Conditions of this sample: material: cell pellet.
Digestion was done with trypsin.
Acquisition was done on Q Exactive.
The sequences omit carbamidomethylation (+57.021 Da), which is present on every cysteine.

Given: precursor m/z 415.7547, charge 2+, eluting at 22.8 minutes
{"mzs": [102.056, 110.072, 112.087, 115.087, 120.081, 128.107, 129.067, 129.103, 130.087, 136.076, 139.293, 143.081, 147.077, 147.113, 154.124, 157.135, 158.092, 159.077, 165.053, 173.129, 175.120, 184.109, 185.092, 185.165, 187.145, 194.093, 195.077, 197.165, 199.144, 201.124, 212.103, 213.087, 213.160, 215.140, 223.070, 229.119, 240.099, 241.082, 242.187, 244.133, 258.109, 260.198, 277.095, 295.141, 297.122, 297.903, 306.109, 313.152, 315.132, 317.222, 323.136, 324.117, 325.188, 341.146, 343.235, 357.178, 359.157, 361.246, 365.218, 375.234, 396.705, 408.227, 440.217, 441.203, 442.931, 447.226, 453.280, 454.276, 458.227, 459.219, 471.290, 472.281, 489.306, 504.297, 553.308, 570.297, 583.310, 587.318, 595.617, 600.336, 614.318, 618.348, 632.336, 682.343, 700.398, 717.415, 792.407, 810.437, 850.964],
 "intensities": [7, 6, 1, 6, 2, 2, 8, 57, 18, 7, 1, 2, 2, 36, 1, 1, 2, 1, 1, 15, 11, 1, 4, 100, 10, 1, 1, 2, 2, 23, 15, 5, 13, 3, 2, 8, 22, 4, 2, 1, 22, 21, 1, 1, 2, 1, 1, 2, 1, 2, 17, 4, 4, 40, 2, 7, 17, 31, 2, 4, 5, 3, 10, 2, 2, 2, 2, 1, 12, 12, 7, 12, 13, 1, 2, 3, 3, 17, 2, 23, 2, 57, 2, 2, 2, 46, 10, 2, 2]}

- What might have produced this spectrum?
  IVEQTLK, 0.99

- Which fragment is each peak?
  immonium E	102.056
y(1)-H2O	129.103
y(1)-NH3	130.087
y(1)	147.113
a(2)	185.165
int. TL-CO	187.145
int. VE-CO	201.124
b(2)	213.160
int. TL	215.140
int. VE	229.119
int. EQ-H2O	240.099
y(2)-H2O	242.187
int. EQ	258.109
y(2)	260.198
int. EQT-H2O	341.146
y(3)-H2O	343.235
int. VEQ	357.178
int. EQT	359.157
y(3)	361.246
int. VEQT	458.227
y(4)-H2O	471.290
y(4)-NH3	472.281
y(4)	489.306
y(5)-H2O	600.336
y(5)	618.348
y(6)	717.415

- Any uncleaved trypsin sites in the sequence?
  No.